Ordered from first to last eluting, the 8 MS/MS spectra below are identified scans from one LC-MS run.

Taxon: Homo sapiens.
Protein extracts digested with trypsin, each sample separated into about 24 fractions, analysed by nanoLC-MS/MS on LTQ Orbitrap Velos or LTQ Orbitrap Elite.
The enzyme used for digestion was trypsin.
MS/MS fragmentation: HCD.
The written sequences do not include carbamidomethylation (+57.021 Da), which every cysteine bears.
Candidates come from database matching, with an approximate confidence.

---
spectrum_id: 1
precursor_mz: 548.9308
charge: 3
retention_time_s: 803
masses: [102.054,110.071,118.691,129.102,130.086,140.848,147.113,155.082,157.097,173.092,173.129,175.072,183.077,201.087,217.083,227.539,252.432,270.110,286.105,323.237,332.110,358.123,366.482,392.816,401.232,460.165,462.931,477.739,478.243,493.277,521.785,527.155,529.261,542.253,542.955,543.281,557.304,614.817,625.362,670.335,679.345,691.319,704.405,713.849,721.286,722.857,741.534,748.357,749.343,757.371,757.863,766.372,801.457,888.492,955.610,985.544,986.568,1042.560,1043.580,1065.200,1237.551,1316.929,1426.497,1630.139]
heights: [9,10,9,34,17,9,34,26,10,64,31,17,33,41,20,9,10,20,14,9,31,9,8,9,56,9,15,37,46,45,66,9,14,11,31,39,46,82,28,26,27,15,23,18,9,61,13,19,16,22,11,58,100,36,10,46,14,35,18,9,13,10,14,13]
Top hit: (ac)-ASSEDAGPSPQTRATK - 0.99
Calculated mass: 1643.7751 Da; Source protein: Sickle tail protein homolog (KIAA1217, Q5T5P2); Taxon: Homo sapiens; Observed mass: 1643.771 Da; Residues whose order the peaks leave open: Q11-T15
Assigned peaks: 801.457 (y7), 614.817 (y12 2+), 521.785 (y10 2+), 173.092 (a2), 722.857 (y14 2+), 766.372 (y15 2+), 401.232 (y7 2+), 557.304 (y11 2+), 985.544 (y9), 493.277 (y9 2+), 201.087 (b2), 888.492 (y8), 1042.560 (y10), 129.102 (y1-H2O), 147.113 (y1), 183.077 (b2-H2O), 332.110 (internal SED), 679.345 (y13 2+), 155.082 (internal GP), 670.335 (y13-H2O 2+), 704.405 (y6), 757.371 (y15-H2O 2+), 217.083 (internal SE), 270.110 (b3-H2O), 713.849 (y14-H2O 2+), 130.086 (y1-NH3), 175.072 (internal SS), 757.863 (y15-NH3 2+), 102.054 (immonium E)

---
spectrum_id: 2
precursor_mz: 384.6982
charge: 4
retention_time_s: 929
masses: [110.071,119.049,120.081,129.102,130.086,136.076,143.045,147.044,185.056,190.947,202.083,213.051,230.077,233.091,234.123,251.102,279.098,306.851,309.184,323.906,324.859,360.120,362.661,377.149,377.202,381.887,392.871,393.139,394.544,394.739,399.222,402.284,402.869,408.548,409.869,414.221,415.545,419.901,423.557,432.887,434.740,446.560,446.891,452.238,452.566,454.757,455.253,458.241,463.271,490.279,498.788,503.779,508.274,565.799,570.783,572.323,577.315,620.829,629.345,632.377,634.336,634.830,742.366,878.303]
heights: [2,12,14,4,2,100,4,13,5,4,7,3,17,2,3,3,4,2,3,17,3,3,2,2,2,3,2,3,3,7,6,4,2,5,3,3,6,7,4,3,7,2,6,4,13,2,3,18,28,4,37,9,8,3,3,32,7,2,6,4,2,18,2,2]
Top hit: YDNFAHRTEVRK - 0.99
Calculated mass: 1534.7641 Da; Source protein: Protein NipSnap homolog 3A (NIPSNAP3A, Q9UFN0); Taxon: Homo sapiens; Observed mass: 1534.764 Da; Residues whose order the peaks leave open: T8-E9, V10-K12
Assigned peaks: 136.076 (immonium Y), 498.788 (y8 2+), 572.323 (y9 2+), 463.271 (y7 2+), 458.241 (y11 3+), 230.077 (internal DN), 120.081 (immonium F), 394.739 (y6 2+), 419.901 (y10 3+), 202.083 (internal DN-CO), 629.345 (y10 2+), 129.102 (y1-H2O), 632.377 (y5), 490.279 (y8-NH3 2+), 402.284 (y3), 279.098 (b2), 381.887 (y9 3+), 251.102 (a2), 309.184 (y7 3+), 393.139 (b3), 454.757 (y7-NH3 2+), 377.149 (internal DNF), 110.071 (immonium H), 620.829 (y10-NH3 2+), 130.086 (y1-NH3)

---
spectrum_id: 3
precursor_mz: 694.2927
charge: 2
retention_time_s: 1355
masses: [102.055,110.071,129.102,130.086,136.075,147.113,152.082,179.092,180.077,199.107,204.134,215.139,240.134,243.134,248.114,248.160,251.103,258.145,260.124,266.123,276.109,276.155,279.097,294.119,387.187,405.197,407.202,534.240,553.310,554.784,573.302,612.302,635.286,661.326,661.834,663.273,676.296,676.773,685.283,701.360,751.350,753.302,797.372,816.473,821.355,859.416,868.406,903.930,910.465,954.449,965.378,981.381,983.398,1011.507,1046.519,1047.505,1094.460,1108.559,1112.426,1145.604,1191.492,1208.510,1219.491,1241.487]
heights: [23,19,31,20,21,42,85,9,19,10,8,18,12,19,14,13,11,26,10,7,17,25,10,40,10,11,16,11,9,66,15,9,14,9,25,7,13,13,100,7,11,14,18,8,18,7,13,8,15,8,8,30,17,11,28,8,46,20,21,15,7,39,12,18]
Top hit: (ac)-HNLCGETEEEK - 0.99
Calculated mass: 1386.5722 Da; Observed mass: 1386.571 Da; Residues whose order the peaks leave open: G5-E6
Assigned peaks: 685.283 (precursor-H2O 2+), 152.082 (a1), 1094.460 (y9), 147.113 (y1), 294.119 (b2), 1208.510 (y10), 129.102 (y1-H2O), 981.381 (y8), 258.145 (y2-H2O), 276.155 (y2), 102.055 (immonium E), 1112.426 (b9), 130.086 (y1-NH3), 180.077 (b1), 110.071 (immonium H), 821.355 (y7), 1241.487 (b10), 276.109 (b2-H2O), 983.398 (b8), 407.202 (b3), 753.302 (b6), 635.286 (y5), 534.240 (y4), 405.197 (y3), 387.187 (y3-H2O), 965.378 (b8-H2O), 1191.492 (y10-NH3), 266.123 (a2)

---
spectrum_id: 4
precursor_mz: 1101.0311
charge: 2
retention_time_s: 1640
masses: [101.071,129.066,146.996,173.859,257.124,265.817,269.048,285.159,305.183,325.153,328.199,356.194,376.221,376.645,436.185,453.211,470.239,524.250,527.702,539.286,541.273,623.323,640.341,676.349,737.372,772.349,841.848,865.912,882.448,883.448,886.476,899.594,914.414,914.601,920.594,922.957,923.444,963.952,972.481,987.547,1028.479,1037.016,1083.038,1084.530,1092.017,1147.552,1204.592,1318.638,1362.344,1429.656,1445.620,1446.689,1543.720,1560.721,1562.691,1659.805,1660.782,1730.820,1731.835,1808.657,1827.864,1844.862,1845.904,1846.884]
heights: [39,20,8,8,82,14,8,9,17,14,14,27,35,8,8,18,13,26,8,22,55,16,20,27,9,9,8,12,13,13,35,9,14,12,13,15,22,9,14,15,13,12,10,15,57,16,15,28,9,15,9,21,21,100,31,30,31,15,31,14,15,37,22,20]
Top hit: GAQVNAVNQNGCTPLHYAASK selected as M+1 - 0.90
Calculated mass: 2199.0491 Da; Source protein: 26S proteasome non-ATPase regulatory subunit 10 (PSMD10, O75832); Taxon: Homo sapiens; Observed mass: 2200.048 Da (M+1 peak); Residues whose order the peaks leave open: G1-A2, C12-T13, P14-L15, A19-K21
Assigned peaks: 1560.721 (y14), 257.124 (b3), 1092.017 (precursor-NH3 2+), 541.273 (b6), 101.071 (a2), 1844.862 (y17), 886.476 (y8), 376.221 (y4), 1731.835 (y16 iso1), 1659.805 (y15), 1318.638 (y12), 356.194 (b4), 676.349 (y6), 524.250 (b6-NH3), 539.286 (y5), 1446.689 (y13), 1543.720 (y14-NH3), 129.066 (b2), 640.341 (b7), 453.211 (b5-NH3), 305.183 (y3), 1147.552 (y10), 623.323 (b7-NH3), 1204.592 (y11), 1429.656 (y13-NH3), 922.957 (y17 2+), 1730.820 (y16), 1827.864 (y17-NH3), 914.414 (y17-NH3 2+), 328.199 (a4), 972.481 (y18 2+), 883.448 (b9 iso1), 882.448 (b9), 470.239 (b5), 865.912 (y16 2+), 737.372 (b8-NH3), 772.349 (y14-NH3 2+), 285.159 (internal VNA), 963.952 (y18-NH3 2+)

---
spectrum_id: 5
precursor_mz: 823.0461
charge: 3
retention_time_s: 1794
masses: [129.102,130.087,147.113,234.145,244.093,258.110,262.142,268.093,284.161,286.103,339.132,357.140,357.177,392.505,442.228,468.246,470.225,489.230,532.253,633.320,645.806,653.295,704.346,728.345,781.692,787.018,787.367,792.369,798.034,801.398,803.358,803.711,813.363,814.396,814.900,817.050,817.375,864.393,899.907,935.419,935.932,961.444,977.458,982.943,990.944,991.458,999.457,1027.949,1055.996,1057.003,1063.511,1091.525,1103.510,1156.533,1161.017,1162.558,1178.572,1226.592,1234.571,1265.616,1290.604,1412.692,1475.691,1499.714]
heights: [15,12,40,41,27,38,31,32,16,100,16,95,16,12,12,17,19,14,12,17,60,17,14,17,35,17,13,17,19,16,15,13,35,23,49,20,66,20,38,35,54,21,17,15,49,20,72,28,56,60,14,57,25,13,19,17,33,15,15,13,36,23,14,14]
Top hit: (ac)-NEAIQAAHDAVAQEGQCRVDDK - 0.99
Calculated mass: 2466.1194 Da; Source protein: Ubiquitin carboxyl-terminal hydrolase isozyme L1 (UCHL1, P09936); Taxon: Homo sapiens; Observed mass: 2466.116 Da; Residues whose order the peaks leave open: N1-E2, H8-D9, Q13-E14, G15-Q16, C17-D20
Assigned peaks: 286.103 (b2), 357.140 (b3), 999.457 (y18 2+), 817.375 (precursor-NH3 3+), 1091.525 (y20 2+), 1055.996 (y19 2+), 990.944 (y18-NH3 2+), 147.113 (y1), 258.110 (a2), 899.907 (y16 2+), 935.419 (y17 2+), 268.093 (b2-H2O), 262.142 (y2), 1103.510 (b20 2+), 864.393 (y15 2+), 817.050 (precursor-H2O 3+), 1161.017 (b21 2+), 470.225 (b4), 977.458 (y8), 792.369 (y6), 653.295 (y11 2+), 1162.558 (b11), 339.132 (b3-H2O), 357.177 (internal DAVA), 129.102 (y1-H2O), 1234.571 (y10), 489.230 (y8 2+), 1475.691 (y13), 130.087 (y1-NH3), 532.253 (b10 2+), 442.228 (a4)

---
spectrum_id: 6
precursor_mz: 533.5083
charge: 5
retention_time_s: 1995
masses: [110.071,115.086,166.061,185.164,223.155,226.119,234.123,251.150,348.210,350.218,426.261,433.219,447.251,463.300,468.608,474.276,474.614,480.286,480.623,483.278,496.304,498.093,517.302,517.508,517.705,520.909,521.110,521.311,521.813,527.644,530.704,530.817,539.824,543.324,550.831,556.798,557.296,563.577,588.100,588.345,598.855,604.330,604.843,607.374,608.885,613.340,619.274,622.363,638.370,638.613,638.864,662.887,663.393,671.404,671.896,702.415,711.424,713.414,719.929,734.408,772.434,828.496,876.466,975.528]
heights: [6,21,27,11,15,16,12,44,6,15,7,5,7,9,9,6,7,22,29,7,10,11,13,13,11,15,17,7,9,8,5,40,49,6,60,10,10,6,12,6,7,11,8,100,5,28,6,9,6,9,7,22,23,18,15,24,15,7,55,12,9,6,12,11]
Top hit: IHVILARSTSM(ox)PQLGERSGVIRVK - 0.90
Calculated mass: 2662.5065 Da; Source protein: Phosphatidylcholine transfer protein (PCTP, Q9UKL6); Taxon: Homo sapiens; Observed mass: 2662.505 Da; Residues whose order the peaks leave open: I1-H2, L5-T9, G15-K24
Assigned peaks: 607.374 (y11 2+), 550.831 (y10 2+), 719.929 (y13 2+), 539.824 (b10 2+), 251.150 (b2), 530.817 (b10-H2O 2+), 480.623 (y13 3+ iso1), 613.340 (b11 2+), 663.393 (y12-NH3 2+ iso1), 480.286 (y13 3+), 662.887 (y12-NH3 2+), 671.404 (y12 2+), 226.119 (internal PQ), 223.155 (a2), 350.218 (b3), 711.424 (y13-NH3 2+), 734.408 (y20 3+), 604.330 (b11-H2O 2+), 496.304 (b9 2+), 463.300 (b4), 598.855 (y11-NH3 2+), 110.071 (immonium H)

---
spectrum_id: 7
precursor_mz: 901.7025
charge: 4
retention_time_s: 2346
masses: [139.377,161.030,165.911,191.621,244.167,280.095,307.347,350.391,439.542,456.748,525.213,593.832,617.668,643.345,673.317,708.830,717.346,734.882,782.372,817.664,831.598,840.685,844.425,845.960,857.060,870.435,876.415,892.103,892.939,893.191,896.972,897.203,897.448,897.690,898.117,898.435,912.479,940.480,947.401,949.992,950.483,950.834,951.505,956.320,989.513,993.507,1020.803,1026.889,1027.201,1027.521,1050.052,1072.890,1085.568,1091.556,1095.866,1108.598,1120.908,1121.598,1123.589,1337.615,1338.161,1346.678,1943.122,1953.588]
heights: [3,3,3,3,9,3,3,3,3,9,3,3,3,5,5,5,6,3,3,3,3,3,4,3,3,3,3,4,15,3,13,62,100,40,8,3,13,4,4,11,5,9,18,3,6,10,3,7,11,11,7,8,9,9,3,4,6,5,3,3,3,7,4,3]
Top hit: QDSGHLDLRNPEAALSPTFRSDSPVPTAPTSGGPK selected as M+1 - 0.90
Calculated mass: 3601.7761 Da; Source protein: N(6)-adenosine-methyltransferase catalytic subunit METTL3 (METTL3, Q86U44); Taxon: Homo sapiens; Observed mass: 3602.781 Da (M+1 peak); Residues whose order the peaks leave open: Q1-D2, G4-H5, L6-D7, L8-A13, P17-S23, P24-V25, P26-A28, P29-G33, P34-K35
Assigned peaks: 897.448 (precursor-NH3 4+ iso1), 897.203 (precursor-NH3 4+), 892.939 (b17-NH3 2+), 912.479 (y10), 949.992 (y19 2+), 993.507 (y20 2+), 1091.556 (y32 3+), 1085.568 (y22 2+), 244.167 (y2), 456.748 (y10 2+), 950.834 (y28 3+), 1026.889 (y30 3+), 1050.052 (y21 2+), 717.346 (b13 2+), 708.830 (b13-NH3 2+), 673.317 (b12-NH3 2+), 643.345 (y7), 844.425 (b16-NH3 2+), 1108.598 (y12), 840.685 (y33 4+), 525.213 (b5)

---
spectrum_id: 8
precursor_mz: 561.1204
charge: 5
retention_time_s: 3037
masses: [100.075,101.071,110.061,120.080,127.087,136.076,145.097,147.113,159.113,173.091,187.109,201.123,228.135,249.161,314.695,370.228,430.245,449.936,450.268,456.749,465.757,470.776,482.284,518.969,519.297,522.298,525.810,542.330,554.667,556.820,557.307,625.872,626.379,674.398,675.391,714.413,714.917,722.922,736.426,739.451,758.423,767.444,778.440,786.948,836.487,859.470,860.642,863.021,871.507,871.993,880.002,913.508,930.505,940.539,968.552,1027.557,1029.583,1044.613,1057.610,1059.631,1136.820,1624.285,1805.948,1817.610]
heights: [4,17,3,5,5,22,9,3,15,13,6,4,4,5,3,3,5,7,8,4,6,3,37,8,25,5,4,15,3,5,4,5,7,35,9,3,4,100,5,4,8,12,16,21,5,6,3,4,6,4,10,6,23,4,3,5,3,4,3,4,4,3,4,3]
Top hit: ATDLRPIYISVQPPSLHVLEQRLR - 0.90
Calculated mass: 2800.5712 Da; Source protein: Guanylate kinase (GUK1, Q16774); Taxon: Homo sapiens; Observed mass: 2800.566 Da; Residues whose order the peaks leave open: A1-T2, D3-R5, P6-I7, S15-L16, H17-R24
Assigned peaks: 722.922 (y12 2+), 482.284 (y12 3+), 674.398 (y11 2+), 930.505 (b8), 136.076 (immonium Y), 786.948 (y13 2+), 101.071 (immonium Q), 778.440 (y13-NH3 2+), 159.113 (internal SV-CO), 173.091 (b2), 767.444 (b7), 880.002 (y15 2+), 145.097 (a2), 450.268 (y11 3+ iso1), 449.936 (y11 3+), 187.109 (internal SV), 465.757 (b8 2+), 836.487 (y14 2+), 625.872 (y10 2+), 522.298 (b9 2+), 525.810 (y8 2+), 201.123 (internal IS), 456.749 (b8-H2O 2+), 228.135 (internal VQ), 557.307 (b5), 714.917 (y12-NH3 2+ iso1), 739.451 (a7), 714.413 (y12-NH3 2+)